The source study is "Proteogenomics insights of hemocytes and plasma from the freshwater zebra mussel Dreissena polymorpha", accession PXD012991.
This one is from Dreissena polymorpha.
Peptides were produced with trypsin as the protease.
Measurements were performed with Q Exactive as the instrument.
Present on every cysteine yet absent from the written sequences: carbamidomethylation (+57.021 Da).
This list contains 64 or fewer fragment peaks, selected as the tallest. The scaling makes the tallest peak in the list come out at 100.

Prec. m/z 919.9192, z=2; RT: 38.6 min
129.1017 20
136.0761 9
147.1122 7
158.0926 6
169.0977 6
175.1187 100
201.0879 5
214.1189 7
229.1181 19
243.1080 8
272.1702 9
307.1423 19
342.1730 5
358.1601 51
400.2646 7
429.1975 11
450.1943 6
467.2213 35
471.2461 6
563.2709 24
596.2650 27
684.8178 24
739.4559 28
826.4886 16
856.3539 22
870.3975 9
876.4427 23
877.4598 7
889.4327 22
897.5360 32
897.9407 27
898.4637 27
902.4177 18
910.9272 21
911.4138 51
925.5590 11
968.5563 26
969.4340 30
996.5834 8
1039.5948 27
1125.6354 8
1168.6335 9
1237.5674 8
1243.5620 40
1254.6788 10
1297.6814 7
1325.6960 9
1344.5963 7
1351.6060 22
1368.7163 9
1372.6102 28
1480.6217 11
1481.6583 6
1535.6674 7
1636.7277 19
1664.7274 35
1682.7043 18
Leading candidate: VNQENERLMEEYER
Estimated probability: 99%
Elemental formula: C75H119N23O29S | Mass error: -1.4 ppm | Protein's organism: Dreissena polymorpha | Order not fixed by the main ion series: V1-N2, N5-E6, M9-E10
Peaks accounted for:
175.1187  y_1
467.2213  y_3
596.2650  y_4
856.3539  y_6
969.4340  y_7
563.2709  y_8²⁺
684.8178  y_10²⁺
214.1189  b_2
342.1730  b_3
870.3975  b_7
1243.5620  b_10
1372.6102  b_11
1535.6674  b_12
1664.7274  b_13
158.0926  y_1-NH3
450.1943  y_3-NH3
1237.5674  y_9-NH3
1351.6060  y_10-NH3
1480.6217  y_11-NH3
1636.7277  a_13
910.9272  precursor-H2O²⁺
911.4138  precursor-NH3²⁺
243.1080  internal NQ
136.0761  imm. Y